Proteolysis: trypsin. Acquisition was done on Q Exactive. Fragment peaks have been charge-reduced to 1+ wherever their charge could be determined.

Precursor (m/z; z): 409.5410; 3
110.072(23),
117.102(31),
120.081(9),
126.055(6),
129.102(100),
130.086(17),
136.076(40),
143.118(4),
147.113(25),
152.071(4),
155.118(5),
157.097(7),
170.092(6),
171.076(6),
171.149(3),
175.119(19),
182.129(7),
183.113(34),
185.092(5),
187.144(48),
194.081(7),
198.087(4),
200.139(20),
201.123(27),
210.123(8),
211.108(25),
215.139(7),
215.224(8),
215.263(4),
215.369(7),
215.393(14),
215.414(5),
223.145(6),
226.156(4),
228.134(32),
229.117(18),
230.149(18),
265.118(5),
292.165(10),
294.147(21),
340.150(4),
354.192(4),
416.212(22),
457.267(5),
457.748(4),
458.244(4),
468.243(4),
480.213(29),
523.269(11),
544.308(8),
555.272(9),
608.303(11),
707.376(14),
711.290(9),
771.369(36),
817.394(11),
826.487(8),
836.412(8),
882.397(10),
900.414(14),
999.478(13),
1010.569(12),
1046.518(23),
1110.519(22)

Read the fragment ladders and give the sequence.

A precursor at m/z 409.5410 with charge 3+ means a neutral mass of 1225.601 Da.

y-ion series, C-terminus onward, starting at 19.018 (water plus a proton):
y1 147.113: +128.095 = K
y2 294.147: +147.034 = M(+15.99)
y 480.213: +186.066 = perhaps W, or A + D, or E + G (order unknown)
y 608.303: +128.090 = K
y 771.369: +163.066 = Y
y 900.414: +129.045 = E
y 999.478: +99.064 = V
Delta (MH+ - last y): 227.13 = perhaps A + R, or L/I + N, or Q + V (order unknown)

These singly charged ions give only part of the sequence: <gap 227.13>VEYK<gap 186.066>M[Oxidation]K.

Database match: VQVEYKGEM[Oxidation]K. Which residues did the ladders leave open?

VQ weighs 227.127, for the gap of 227.13.
GE weighs 186.064, for the gap of 186.066.
Whole peptide: calculated 1225.601 Da, measured 1225.601.

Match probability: 0.99
Marked peaks:
- y1-18, 129.10
- imm(Y), 136.08
- y6, 771.37
- b2, 228.13
- y4, 480.21
- y1, 147.11
- b2-17, 211.11
- y9-17, 1110.52
- y4-64, 416.21
- y2, 294.15
- a2, 200.14
- y2-64, 230.15
- y1-17, 130.09
- y7, 900.41
- y6-64, 707.38
- y8, 999.48
- y5, 608.30
- y7-18, 882.40
- y9-18(2+), 555.27
- y7-64, 836.41
- y5-64, 544.31
- b2-18, 210.12